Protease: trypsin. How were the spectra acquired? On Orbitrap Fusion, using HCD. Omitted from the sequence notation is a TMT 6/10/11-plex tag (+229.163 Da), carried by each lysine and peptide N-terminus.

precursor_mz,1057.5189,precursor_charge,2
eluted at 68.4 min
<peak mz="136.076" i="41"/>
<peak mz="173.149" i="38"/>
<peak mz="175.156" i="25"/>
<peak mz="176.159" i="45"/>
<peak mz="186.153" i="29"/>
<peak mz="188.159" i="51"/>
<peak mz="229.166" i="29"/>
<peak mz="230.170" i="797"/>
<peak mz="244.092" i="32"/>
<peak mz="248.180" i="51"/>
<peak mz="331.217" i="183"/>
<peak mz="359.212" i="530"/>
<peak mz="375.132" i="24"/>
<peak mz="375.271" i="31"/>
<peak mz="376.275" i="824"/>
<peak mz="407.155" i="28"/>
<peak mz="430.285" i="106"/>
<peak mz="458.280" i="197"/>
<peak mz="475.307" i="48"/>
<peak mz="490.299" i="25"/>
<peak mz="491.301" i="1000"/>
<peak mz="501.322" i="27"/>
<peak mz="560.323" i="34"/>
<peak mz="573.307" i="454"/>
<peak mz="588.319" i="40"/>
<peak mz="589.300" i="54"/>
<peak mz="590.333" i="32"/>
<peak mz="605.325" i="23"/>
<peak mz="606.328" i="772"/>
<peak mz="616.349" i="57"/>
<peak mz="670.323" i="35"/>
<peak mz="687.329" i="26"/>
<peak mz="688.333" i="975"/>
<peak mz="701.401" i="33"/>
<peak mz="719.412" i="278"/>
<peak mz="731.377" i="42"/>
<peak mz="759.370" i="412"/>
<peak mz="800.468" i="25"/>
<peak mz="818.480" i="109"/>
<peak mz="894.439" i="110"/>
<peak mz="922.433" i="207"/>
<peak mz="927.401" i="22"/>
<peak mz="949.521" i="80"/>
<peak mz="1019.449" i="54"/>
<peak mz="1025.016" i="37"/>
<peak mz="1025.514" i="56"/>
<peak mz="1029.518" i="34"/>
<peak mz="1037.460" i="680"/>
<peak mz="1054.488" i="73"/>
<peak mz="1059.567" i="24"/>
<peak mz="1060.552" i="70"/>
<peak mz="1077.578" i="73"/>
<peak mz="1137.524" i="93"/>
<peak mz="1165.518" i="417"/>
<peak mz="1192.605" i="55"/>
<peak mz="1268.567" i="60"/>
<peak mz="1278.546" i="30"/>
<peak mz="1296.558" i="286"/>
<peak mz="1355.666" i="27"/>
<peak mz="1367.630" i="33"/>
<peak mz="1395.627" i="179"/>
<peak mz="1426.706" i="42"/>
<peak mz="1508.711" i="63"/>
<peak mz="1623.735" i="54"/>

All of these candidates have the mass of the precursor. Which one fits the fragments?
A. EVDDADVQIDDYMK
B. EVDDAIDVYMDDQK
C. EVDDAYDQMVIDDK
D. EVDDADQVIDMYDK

Best fit: C
In terms of matched b and y ions, the counts are 8 for A, 8 for B, 22 for C and 10 for D.

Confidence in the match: secure, 99%
Fragment annotation: {"y1+": 376.275, "y2+": 491.301, "y3+": 606.328, "y4+": 719.412, "y5+": 818.480, "y6+": 949.521, "y7+": 1077.578, "y8+": 1192.605, "y9+": 1355.666, "y10+": 1426.706, "b1+": 359.212, "b2+": 458.280, "b3+": 573.307, "b4+": 688.333, "b5+": 759.370, "b6+": 922.433, "b7+": 1037.460, "b8+": 1165.518, "b9+": 1296.558, "b10+": 1395.627, "b11+": 1508.711, "b12+": 1623.735, "y3-H2O+": 588.319, "y3-NH3+": 589.300, "y4-H2O+": 701.401, "y5-H2O+": 800.468, "y7-H2O+": 1059.567, "y7-NH3+": 1060.552, "b4-H2O+": 670.323, "b7-H2O+": 1019.449, "b9-H2O+": 1278.546, "a1+": 331.217, "a2+": 430.285, "a5+": 731.377, "a6+": 894.439, "a8+": 1137.524, "a9+": 1268.567, "a10+": 1367.630, "internal DQ": 244.092, "internal DQM": 375.132, "internal YDQ": 407.155, "immonium Y": 136.076, "intact tag": 230.170}